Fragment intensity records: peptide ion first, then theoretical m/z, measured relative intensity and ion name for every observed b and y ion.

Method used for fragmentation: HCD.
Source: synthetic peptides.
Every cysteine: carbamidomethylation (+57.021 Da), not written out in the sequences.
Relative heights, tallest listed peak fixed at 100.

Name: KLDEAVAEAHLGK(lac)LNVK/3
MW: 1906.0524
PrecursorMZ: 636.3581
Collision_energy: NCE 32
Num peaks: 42
147.1128 59 y1
242.1863 17 b2
246.1812 13 y2
357.2133 19 b3
360.2242 12 y3
364.2029 1 b7++
365.7265 2 y6++
422.2686 6 y7++
464.2427 1 b9++
473.3082 14 y4
486.2558 5 b4
490.7980 36 y8++
526.3166 21 y9++
532.7722 39 b10++
557.2930 11 b5
589.3142 11 b11++
590.8379 6 y10++
617.8250 2 b12++
626.3564 21 y11++
656.3614 8 b6
673.4243 5 y5
675.8906 17 y12++
711.4092 9 y13++
717.8830 41 b13++
727.3985 14 b7
730.4457 100 y6
774.4250 15 b14++
775.9305 15 y14++
831.4465 26 b15++
833.4440 45 y15++
843.5298 55 y7
856.4411 18 b8
880.9807 10 b16++
889.9860 33 y16++
927.4782 43 b9
980.5887 30 y8
1051.6259 15 y9
1064.5371 3 b10
1177.6212 3 b11
1180.6685 14 y10
1251.7056 28 y11
1350.7739 7 y12

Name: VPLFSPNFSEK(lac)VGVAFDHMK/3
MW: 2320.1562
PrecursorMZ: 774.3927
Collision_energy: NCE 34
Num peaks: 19
147.1128 14 y1
197.1284 20 b2
278.1533 5 y2
310.2125 8 b3
415.2122 32 y3
452.7209 5 y8++
530.2391 12 y4
544.3130 9 b5
677.3076 14 y5
748.3447 47 y6
755.4086 12 b7
847.4131 15 y7
902.4771 11 b8
904.4346 100 y8
1003.5030 34 y9
1118.5516 18 b10
1203.6190 11 y10
1318.6677 9 b11
1332.6616 5 y11

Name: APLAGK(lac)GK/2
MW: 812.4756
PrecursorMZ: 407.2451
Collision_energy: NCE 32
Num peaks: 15
147.1128 91 y1
169.0972 56 b2
204.1343 9 y2
282.1812 17 b3
323.2001 2 y6++
334.1923 2 b7++
353.2183 8 b4
371.7265 100 y7++
404.2504 6 y3
410.2398 1 b5
461.2718 42 y4
532.3090 94 y5
610.3559 1 b6
645.3930 70 y6
742.4457 8 y7